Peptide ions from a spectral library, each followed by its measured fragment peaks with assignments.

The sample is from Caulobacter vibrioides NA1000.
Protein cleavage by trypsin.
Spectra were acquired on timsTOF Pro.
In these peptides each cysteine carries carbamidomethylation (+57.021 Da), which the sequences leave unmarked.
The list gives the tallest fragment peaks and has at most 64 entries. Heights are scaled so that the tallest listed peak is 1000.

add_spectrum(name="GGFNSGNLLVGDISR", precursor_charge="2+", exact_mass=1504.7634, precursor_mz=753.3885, ms2={212.14: 67, 327.20: 59, 331.14: 132, 344.12: 448, 373.14: (54, "int NSGN"), 375.24: (134, "y(3)"), 388.25: 62, 411.20: 59, 412.19: 89, 429.21: 154, 449.20: 66, 457.20: 317, 464.20: 105, 468.27: 52, 490.26: (119, "y(4)"), 502.33: 70, 503.19: (135, "b(6)-17"), 528.29: 54, 539.25: 82, 547.28: (1000, "y(5)"), 557.27: 86, 572.21: 72, 573.23: 71, 582.29: 54, 599.31: 53, 606.26: 77, 617.24: (79, "b(7)-17"), 618.23: 92, 634.26: (73, "b(7)"), 646.35: (737, "y(6)"), 673.39: 509, 681.37: 53, 681.83: 52, 687.36: (121, "y(13)-18^2"), 691.32: 53, 696.37: (58, "y(13)^2"), 702.31: 164, 719.34: 109, 730.31: (202, "b(8)-17"), 732.87: 92, 744.88: (70, "parent-17^2"), 746.33: 145, 759.43: (641, "y(7)"), 786.47: 240, 788.46: 77, 815.41: 221, 832.42: 74, 843.41: (230, "b(9)-17"), 844.44: 59, 872.52: (365, "y(8)"), 942.46: (79, "b(10)-17"), 949.53: 400, 949.53: 169, 959.50: (82, "b(10)"), 986.56: (179, "y(9)"), 999.52: 54, 1043.58: (253, "y(10)"), 1048.61: 477, 1056.54: 64, 1131.61: 74, 1192.59: 118, 1489.72: 132, 1505.78: (397, "parent"), 1507.75: 432})
Est. probability: 98%